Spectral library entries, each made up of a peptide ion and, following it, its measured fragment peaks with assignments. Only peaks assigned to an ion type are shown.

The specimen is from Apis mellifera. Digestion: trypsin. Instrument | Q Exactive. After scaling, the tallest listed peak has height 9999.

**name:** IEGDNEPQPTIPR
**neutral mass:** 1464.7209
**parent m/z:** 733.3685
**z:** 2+
mz,Int.,ion
175.119,825,y1
215.139,1312,a2
226.082,310,internal-NE-H2O
226.118,939,internal-PQ
243.133,1333,b2
244.093,587,internal-NE
255.145,307,y2-NH3
272.171,2431,y2
385.254,333,y3
416.143,252,internal-EGDN
583.356,3227,y5
641.244,211,b6-NH3
658.267,220,b6
711.413,246,y6
808.467,9999,y7
937.507,825,y8
1051.554,896,y9
1223.600,2927,y11
1352.642,442,y12
//
Confidence: 99%

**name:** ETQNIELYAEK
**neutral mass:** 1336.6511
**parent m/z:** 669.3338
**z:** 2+
mz,Int.,ion
129.102,5634,y1-H2O
130.086,2370,y1-NH3
136.076,3564,Imm-Y
147.113,4328,y1
201.086,868,internal-AE
203.102,839,a2
212.103,1084,internal-TQ-H2O
213.087,1924,b2-H2O
215.138,1289,internal-IE-CO
228.134,1267,internal-NI
230.113,1107,internal-TQ
235.108,1136,internal-YA
243.108,1131,internal-QN
243.134,2164,internal-IE
258.145,3144,y2-H2O
276.155,2329,y2
341.145,2048,b3-H2O
347.192,6059,y3
357.175,1682,internal-NIE
364.149,889,internal-YAE
388.184,1233,internal-ELY-H2O
406.196,974,internal-ELY
455.189,2383,b4-H2O
456.174,1019,b4-NH3
477.235,1316,internal-ELYA
510.255,6000,y4
568.270,1376,b5-H2O
623.342,5678,y5
734.368,2790,y6-H2O
752.382,9999,y6
865.470,3232,y7
979.510,3120,y8
//
Confidence: 99%

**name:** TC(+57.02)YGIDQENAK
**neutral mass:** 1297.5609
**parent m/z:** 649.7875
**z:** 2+
mz,Int.,ion
129.102,9999,y1-H2O
130.086,2118,y1-NH3
133.044,904,Imm-C(cam)
136.076,9318,Imm-Y
147.113,5066,y1
200.140,2345,y2-H2O
234.091,1314,a2
262.086,5862,b2
332.193,1131,y3
381.120,793,internal-C(+57.02)YG
461.234,1057,y4
572.266,1666,y5-NH3
589.296,1057,y5
704.318,5203,y6
817.395,1338,y7
874.435,7685,y8
1037.482,5619,y9
//
Confidence: 99%

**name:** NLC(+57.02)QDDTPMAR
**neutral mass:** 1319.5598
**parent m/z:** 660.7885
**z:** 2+
mz,Int.,ion
133.043,3175,Imm-C(cam)
175.119,7802,y1
200.139,9999,a2
228.134,2287,b2
388.164,856,b3
457.223,2197,y4-NH3
474.251,6512,y4
538.220,950,y9-H2O^2+
575.295,8180,y5
690.321,4666,y6
805.353,7079,y7
916.383,1828,y8-NH3
933.407,6145,y8
1093.437,8180,y9
//
Confidence: 99%

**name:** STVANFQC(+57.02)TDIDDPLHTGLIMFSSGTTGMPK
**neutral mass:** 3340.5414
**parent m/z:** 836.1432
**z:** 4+
mz,Int.,ion
110.072,1349,Imm-H
120.081,9999,Imm-F
129.102,2478,y1-H2O
147.113,1661,y1
171.077,1028,b2-H2O
189.086,859,b2
199.180,2414,internal-LI-CO
201.123,933,internal-TV
226.155,1276,y2-H2O
227.176,1137,internal-LI
244.165,6596,y2
270.144,2907,b3-H2O
276.133,787,internal-FQ
288.155,996,b3
375.204,1149,y3
432.227,1543,y4
456.208,1313,b5-NH3
533.271,1086,y5
603.282,927,b6-NH3
620.300,1036,b6
634.323,1118,y6
691.340,4619,y7
778.377,5497,y8
847.401,992,y9-H2O
865.407,7587,y9
994.472,1084,y10-H2O
995.493,1315,y19^2+
1012.472,5175,y10
1143.513,1082,y11
//
Confidence: 99%